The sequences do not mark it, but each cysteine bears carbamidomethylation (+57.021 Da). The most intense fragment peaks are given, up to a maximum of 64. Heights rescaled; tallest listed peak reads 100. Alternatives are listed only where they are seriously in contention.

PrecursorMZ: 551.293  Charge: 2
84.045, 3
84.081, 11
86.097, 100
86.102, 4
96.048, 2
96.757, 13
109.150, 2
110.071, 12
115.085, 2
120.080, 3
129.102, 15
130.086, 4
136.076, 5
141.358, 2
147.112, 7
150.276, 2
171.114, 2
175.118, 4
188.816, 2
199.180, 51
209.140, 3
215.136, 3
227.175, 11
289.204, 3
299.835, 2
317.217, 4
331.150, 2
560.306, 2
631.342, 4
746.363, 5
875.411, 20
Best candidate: IIEDANEAVK (firm)
Modified residues: none | Molecular formula: C47H80N12O18 | Monoisotopic mass: 1100.5714 Da | Explained intensity: 79% | Backbone bonds with an ion: 6 of 9 | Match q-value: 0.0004 | Order not shown by the fragments: N6-E7, A8-V9
Fragment ions: 86.097 is L/I immonium | 199.180 is a2 | 875.411 is y8 | 129.102 is y1-H2O | 227.175 is b2 | 84.081 is K-NH3 immonium | 147.112 is y1 | 746.363 is y7 | 130.086 is y1-NH3 | 631.342 is y6 | 317.217 is y3 | 84.045 is E-H2O immonium | 560.306 is y5 | 171.114 is internal AV

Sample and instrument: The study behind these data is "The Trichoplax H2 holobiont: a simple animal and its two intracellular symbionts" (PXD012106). organism=Trichoplax sp. H2. The sample: material: whole animals. Protease for the digest: trypsin. Mass spectrometer: Q Exactive. Fragmentation method: HCD.